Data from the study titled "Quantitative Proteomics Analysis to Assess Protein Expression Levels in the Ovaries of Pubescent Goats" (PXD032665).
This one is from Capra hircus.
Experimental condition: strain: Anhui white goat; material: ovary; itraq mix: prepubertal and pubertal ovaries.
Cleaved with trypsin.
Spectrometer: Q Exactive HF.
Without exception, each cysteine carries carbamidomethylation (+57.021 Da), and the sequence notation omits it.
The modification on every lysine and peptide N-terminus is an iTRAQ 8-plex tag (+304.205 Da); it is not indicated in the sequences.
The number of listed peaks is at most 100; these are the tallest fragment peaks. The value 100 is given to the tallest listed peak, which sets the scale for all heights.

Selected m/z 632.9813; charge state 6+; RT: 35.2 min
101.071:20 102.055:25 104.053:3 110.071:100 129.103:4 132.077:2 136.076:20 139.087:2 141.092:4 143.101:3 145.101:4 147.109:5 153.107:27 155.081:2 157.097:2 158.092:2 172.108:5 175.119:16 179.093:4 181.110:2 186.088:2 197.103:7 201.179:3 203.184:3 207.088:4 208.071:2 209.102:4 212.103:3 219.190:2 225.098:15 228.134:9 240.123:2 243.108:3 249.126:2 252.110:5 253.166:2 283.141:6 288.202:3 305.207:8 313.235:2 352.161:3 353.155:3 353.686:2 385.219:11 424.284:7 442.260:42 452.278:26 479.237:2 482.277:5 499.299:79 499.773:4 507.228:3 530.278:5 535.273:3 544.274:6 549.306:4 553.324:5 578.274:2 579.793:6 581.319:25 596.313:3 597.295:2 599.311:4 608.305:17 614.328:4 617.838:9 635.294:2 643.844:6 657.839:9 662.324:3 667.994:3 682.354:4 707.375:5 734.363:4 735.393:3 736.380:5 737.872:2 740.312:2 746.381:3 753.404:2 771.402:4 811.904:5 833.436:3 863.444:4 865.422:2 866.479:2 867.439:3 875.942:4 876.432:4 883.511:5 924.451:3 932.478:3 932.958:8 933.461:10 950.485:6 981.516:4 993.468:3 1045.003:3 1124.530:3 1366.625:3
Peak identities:
m/z 175.12: y1
m/z 288.20: y2
m/z 499.30: y4
m/z 614.33: y5
m/z 883.51: y7
m/z 442.26: y7 2+
m/z 499.77: y8 2+
m/z 549.31: y9 2+
m/z 617.84: y10 2+
m/z 682.35: y11 2+
m/z 746.38: y12 2+
m/z 811.90: y13 2+
m/z 875.94: y14 2+
m/z 932.96: y15 2+
m/z 667.99: y16 3+
m/z 1045.00: y17 2+
m/z 452.28: b1
m/z 581.32: b2
m/z 735.39: b4
m/z 863.44: b5
m/z 950.49: b6
m/z 544.27: b7 2+
m/z 579.79: b8 2+
m/z 608.31: b9 2+
m/z 657.84: b10 2+
m/z 707.38: b11 2+
m/z 771.40: b12 2+
m/z 158.09: y1-NH3
m/z 385.22: y3-NH3
m/z 482.28: y4-NH3
m/z 596.31: y5-H2O
m/z 597.30: y5-NH3
m/z 753.40: y6-NH3
m/z 866.48: y7-NH3
m/z 981.52: y8-NH3
m/z 737.87: y12-NH3 2+
m/z 924.45: y15-NH3 2+
m/z 932.48: b6-H2O
m/z 933.46: b6-NH3
m/z 535.27: b7-H2O 2+
m/z 599.31: b9-H2O 2+
m/z 424.28: a1
m/z 553.32: a2
m/z 129.10: internal GV-CO
m/z 155.08: internal PG
m/z 157.10: internal GV
m/z 186.09: internal GQ
m/z 197.10: internal SH-CO
m/z 207.09: internal SH-H2O
m/z 209.10: internal HA
m/z 212.10: internal PN
m/z 225.10: internal SH
m/z 228.13: internal VQ
m/z 243.11: internal NQ
m/z 252.11: internal HN
m/z 283.14: internal PGQ
m/z 352.16: internal HVD
m/z 353.16: internal QSH
m/z 507.23: internal PGQSH
m/z 101.07: immonium Q
m/z 102.06: immonium E
m/z 104.05: immonium M
m/z 110.07: immonium H
m/z 136.08: immonium Y
Best candidate: FEPGQSHAGVVQYSHNQMQEHVDLRDPNIR [firm]
Mods: only the fixed ones; Formula: C156[13C]7H250N51[15N]O51S; Theoretical neutral mass: 3791.8493 Da; Error: -1.4 ppm; Share of listed intensity explained: 81%; Bonds covered: 26 of 29; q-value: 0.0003; Residues whose order the peaks leave open: P3-G4, L24-R25, P27-N28